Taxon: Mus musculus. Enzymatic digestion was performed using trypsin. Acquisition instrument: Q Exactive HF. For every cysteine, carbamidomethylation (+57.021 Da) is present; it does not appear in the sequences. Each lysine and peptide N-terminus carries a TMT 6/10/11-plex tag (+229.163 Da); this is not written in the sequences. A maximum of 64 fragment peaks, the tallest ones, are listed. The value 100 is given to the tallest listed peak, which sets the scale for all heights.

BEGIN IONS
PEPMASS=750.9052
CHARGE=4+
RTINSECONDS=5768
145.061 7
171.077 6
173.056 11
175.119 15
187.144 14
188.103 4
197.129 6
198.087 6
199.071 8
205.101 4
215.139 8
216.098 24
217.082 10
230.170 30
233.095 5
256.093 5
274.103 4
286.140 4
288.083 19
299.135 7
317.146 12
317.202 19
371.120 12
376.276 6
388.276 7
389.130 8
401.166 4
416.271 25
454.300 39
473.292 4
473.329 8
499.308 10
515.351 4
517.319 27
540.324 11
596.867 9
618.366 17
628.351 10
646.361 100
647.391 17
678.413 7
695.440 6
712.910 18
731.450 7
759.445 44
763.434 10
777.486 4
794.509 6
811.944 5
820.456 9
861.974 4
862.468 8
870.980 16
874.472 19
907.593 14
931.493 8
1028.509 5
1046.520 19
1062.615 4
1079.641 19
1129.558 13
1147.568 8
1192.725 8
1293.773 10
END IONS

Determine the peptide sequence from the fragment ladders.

The neutral mass is 2999.592 Da for the 4+ precursor at m/z 750.9052.

The y series goes from the C-terminus, and its starting value is water plus a proton (19.018):
y1 175.119: +156.101 = R
y3 695.440: +520.321 = a gap that may be K(+229.16) + Y (this step gives no order)
y4 794.509: +99.069 = V
y5 907.593: +113.084 = L/I
y7 1079.641: +172.048 = a gap that may be D + G (this step gives no order)
y8 1192.725: +113.084 = L/I
y9 1293.773: +101.048 = T
From the last y ion to the whole peptide (MH+): 1706.83 = a gap that this step does not resolve

Series: b; read from: N-terminus; start: a proton (1.007):
b1 317.202: +316.195 = S with the terminal +229.16
b2 416.271: +99.069 = V
b3 517.319: +101.048 = T
b4 646.361: +129.042 = E
b5 759.445: +113.084 = L/I
b6 874.472: +115.027 = a mass that would fit D
b7 931.493: +57.021 = G
b8 1046.520: +115.027 = D
b9 1147.568: +101.048 = T

Between the cleavages of b 1147.568 and y 1293.773, by the precursor mass: 560.27 = a gap that this step does not resolve

From these steps alone: SVTEL[gap 115.027]GDT[gap 560.27]TL[gap 172.048]LV[gap 520.321]R. Read L as L or I.

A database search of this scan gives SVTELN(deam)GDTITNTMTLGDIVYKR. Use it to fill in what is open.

- N(deam): calculated 115.027, observed 115.027
- ITNTM: calculated 560.263, observed 560.27
- GD: calculated 172.048, observed 172.048
- YK(tmt): calculated 520.321, observed 520.321
The peptide's calculated mass is 2999.589 Da.

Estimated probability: 99%
Assigned peaks: 145.061 int(N(deam)G-CO), 173.056 int(N(deam)G), 175.119 y(1), 187.144 int(TI-CO), 188.103 int(TN-CO), 197.129 int(TI-H2O), 198.087 int(TN-H2O), 199.071 int(DT-H2O), 205.101 int(TM-CO), 215.139 int(TI), 216.098 int(TN), 217.082 int(DT), 230.170 cleaved tag, 233.095 int(TM), 256.093 int(GDT-H2O), 274.103 int(GDT), 286.140 int(LN(deam)G), 288.083 int(N(deam)GD), 299.135 int(TNT-H2O), 317.146 int(TNT), 317.202 b(1), 388.276 a(2), 389.130 int(N(deam)GDT), 401.166 int(LN(deam)GD), 416.271 b(2), 454.300 y(5)^2, 499.308 b(3)-H2O, 515.351 y(2)-NH3, 517.319 b(3), 540.324 y(7)^2, 596.867 y(8)^2, 618.366 a(4), 628.351 b(4)-H2O, 646.361 b(4), 647.391 y(9)^2, 678.413 y(3)-NH3, 695.440 y(3), 712.910 y(10)^2, 731.450 a(5), 759.445 b(5), 763.434 y(11)^2, 777.486 y(4)-NH3, 794.509 y(4), 811.944 y(12)-NH3^2, 820.456 y(12)^2, 861.974 y(13)-H2O^2, 862.468 y(13)-NH3^2, 870.980 y(13)^2, 874.472 b(6), 907.593 y(5), 931.493 b(7), 1028.509 b(8)-H2O, 1046.520 b(8), 1062.615 y(7)-NH3, 1079.641 y(7), 1129.558 b(9)-H2O, 1147.568 b(9), 1192.725 y(8), 1293.773 y(9)